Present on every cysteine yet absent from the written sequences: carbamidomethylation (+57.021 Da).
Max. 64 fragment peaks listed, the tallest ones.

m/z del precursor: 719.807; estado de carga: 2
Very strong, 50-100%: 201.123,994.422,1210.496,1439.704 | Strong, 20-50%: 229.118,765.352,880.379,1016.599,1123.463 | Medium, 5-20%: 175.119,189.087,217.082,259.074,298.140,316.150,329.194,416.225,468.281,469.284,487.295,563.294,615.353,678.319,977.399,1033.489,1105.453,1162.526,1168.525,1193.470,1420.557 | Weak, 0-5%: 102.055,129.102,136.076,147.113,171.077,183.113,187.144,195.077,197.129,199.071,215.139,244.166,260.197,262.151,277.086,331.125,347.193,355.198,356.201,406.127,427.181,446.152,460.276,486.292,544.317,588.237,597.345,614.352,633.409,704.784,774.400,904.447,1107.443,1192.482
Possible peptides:
1. DISENDSDFSGPR, 99%
Formula: C58H87N17O26
Matched intensity: 62%
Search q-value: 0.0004
From protein: Zinc finger CCCH domain-containing protein 17 (LOC107821289, A0A1S4CQ78)
Protein positions: 512-524
Observed mass: 1437.599 Da
Order taken from the database: D1-I2, G11-P12
Peak labels: {"102.055": "immonium E", "175.119": "y1", "189.087": "int(SE-28)", "199.071": "int(SE-18)", "201.123": "a2", "217.082": "int(SE)", "229.118": "b2", "298.140": "b3-18", "316.150": "b3", "329.194": "y3", "331.125": "int(SEN)", "416.225": "y4", "427.181": "b4-18", "446.152": "int(SEND)", "563.294": "y5", "678.319": "y6", "765.352": "y7", "880.379": "y8", "977.399": "y9-17", "994.422": "y9", "1105.453": "y10-18", "1123.463": "y10", "1192.482": "y11-18", "1193.470": "y11-17", "1210.496": "y11"}

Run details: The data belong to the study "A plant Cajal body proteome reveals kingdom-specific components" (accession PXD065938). organism=Nicotiana benthamiana. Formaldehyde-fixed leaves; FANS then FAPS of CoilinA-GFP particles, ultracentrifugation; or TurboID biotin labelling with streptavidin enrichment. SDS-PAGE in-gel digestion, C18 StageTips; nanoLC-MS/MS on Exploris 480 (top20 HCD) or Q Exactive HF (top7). Sample conditions: material: leaf nuclear fractions and isolated Cajal bodies; extract: fluorescence-activated sorted nuclei and particles, crosslink reversed; method: label-free, Orbitrap Exploris 480, top20 HCD; pooled peak list. Enzyme: trypsin. Note that fragments of known charge are reported as if singly charged.